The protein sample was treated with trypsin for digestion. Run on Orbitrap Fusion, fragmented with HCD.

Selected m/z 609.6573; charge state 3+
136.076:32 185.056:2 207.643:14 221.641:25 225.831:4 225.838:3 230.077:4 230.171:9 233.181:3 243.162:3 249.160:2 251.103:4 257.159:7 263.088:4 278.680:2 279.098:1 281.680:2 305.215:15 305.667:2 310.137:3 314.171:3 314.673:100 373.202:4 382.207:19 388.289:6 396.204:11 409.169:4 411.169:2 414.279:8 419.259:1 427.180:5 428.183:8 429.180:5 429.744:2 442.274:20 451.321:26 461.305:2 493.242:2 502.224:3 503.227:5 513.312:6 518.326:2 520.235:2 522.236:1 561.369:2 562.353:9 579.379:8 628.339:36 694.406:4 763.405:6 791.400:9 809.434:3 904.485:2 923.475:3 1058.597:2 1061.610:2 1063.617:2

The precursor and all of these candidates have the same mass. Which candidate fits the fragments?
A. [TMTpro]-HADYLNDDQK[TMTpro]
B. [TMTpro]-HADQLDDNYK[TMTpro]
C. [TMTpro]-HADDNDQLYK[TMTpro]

A
Matched b and y ions: 14 for A, 7 for B and 7 for C.

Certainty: 99%
Marked peaks:
451.321,y(1)
579.379,y(2)
694.406,y(3)
809.434,y(4)
923.475,y(5)
442.274,b(1)
221.641,b(1)²⁺
513.312,b(2)
257.159,b(2)²⁺
628.339,b(3)
314.673,b(3)²⁺
791.400,b(4)
396.204,b(4)²⁺
904.485,b(5)
561.369,y(2)-H2O
562.353,y(2)-NH3
281.680,y(2)-NH3²⁺
305.667,b(3)-H2O²⁺
414.279,a(1)
763.405,a(4)
230.077,int. ND
251.103,int. DY-CO
279.098,int. DY
136.076,imm. Y
305.215,whole tag